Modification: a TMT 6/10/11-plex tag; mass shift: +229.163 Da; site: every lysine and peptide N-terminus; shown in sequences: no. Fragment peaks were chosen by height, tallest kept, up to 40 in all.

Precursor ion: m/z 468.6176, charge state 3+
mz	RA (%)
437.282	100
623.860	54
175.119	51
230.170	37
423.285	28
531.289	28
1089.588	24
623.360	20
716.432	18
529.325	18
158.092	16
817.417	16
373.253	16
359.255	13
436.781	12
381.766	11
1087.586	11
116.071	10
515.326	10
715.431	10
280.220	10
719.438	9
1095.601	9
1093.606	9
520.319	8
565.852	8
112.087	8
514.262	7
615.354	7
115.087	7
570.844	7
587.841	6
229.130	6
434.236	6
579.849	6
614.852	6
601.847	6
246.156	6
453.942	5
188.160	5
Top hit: KGTQPSTAR, 99%
Formula: C54[13C]8H108N16[15N]2O18
Calculated mass: 1402.8298 Da
Precursor mass error: +0.8 ppm
Cleavages seen: 7 of 8
Protein match: Structural maintenance of chromosomes protein 4 (SMC4, Q9NTJ3)
Protein positions: 4-12
Taxon: Homo sapiens
Observed mass: 1402.831 Da
Residues the ladder does not order: G2-T3
Assignments:
ion	m/z
imm(R-NH3)	112.087
y1-NH3	158.092
y1	175.119
y2-NH3	229.130
intact tag	230.170
y2	246.156
b3^2	373.253
y4	434.236
b4^2	437.282
y5-NH3	514.262
b6-H2O^2	520.319
b6^2	529.325
y5	531.289
b7-H2O^2	570.844
b7^2	579.849
y8	817.417

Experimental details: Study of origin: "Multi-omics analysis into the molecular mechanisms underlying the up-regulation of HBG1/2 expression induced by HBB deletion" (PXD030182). Species: Homo sapiens. Sample details: strain: HUDEP2; material: cells; mixed conditions: wild type and HBB knockout. Proteolysis: trypsin. The instrument was LTQ Orbitrap, and the fragmentation method was HCD.